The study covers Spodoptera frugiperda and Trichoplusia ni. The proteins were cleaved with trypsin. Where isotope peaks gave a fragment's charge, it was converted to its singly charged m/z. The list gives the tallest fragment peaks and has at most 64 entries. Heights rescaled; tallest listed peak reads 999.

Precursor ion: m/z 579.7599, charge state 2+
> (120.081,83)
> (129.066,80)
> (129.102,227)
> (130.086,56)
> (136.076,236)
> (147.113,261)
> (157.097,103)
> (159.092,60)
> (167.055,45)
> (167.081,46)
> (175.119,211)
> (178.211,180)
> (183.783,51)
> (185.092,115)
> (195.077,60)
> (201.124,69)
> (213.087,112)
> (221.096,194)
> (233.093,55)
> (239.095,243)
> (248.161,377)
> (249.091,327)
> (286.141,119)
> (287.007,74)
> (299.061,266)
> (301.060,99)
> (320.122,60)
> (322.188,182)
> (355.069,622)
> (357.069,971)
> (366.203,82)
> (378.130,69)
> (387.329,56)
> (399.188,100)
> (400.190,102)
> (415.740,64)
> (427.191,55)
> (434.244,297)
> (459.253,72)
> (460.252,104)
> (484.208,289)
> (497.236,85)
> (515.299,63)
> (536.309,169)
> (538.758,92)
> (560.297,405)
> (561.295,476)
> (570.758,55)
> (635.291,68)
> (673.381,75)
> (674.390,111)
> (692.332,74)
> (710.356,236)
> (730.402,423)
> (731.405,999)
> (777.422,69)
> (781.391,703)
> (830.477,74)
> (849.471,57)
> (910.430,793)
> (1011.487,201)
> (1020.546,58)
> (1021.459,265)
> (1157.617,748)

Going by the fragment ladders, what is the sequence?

Converting the precursor at m/z 579.7599 (2+) to neutral mass gives 1157.505 Da.

y ions, from the C-terminus, starting at water plus a proton (19.018):
y1 147.113: +128.095 = K
y2 248.161: +101.048 = T
y3 434.244: +186.083 = W
y5 710.356: +276.112 = tentatively E + F, order unknown
y6 781.391: +71.035 = A
y7 910.430: +129.039 = E
y8 1011.487: +101.057 = T
From the final y ion to the full peptide (MH+): 147.03 = M(+15.99)

From a start of one proton (1.007), the b ions read from the N-terminal end:
b2 249.091: +248.084 = tentatively M(+15.99) + T, order unknown
b3 378.130: +129.039 = E

What the steps support is M[+15.9949]TEA[276.112]WTK; they leave the rest open.

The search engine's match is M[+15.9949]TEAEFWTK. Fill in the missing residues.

276.112 = EF (calculated 276.111)
Calculated mass 1157.506 Da; observed 1157.505 Da.

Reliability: 0.99
Identified fragments: y7 at 910.430, y6 at 781.391, y2 at 248.161, b2 at 249.091, y3 at 434.244, y1 at 147.113, y5 at 710.356, y1-H2O at 129.102, y8 at 1011.487, a2 at 221.096, b2-CH4SO at 185.092, y8-H2O(2+) at 497.236, imm. F at 120.081, y5-H2O at 692.332, b3 at 378.130, imm. W at 159.092, y1-NH3 at 130.086, precursor-H2O(2+) at 570.758